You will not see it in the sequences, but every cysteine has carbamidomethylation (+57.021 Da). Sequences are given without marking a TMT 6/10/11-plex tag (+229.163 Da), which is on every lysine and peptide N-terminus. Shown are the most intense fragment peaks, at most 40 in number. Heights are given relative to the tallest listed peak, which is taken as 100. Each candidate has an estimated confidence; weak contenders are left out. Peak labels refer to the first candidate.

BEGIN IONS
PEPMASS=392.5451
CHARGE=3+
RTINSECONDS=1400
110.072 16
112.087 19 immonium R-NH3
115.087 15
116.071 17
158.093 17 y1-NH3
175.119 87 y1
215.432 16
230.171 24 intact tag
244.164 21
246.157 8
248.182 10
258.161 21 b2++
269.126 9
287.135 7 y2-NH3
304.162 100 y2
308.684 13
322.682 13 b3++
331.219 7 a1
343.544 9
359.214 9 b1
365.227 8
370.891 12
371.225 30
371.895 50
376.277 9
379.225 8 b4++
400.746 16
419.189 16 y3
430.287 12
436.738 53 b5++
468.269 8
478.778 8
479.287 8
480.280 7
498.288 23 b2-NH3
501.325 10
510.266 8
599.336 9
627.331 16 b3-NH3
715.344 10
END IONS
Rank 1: ERELDER [near certain, 99%]
Cleavages seen: 6 of 6; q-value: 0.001; Observed mass: 1174.613 Da; Order taken from the database: none

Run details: The digestion used trypsin.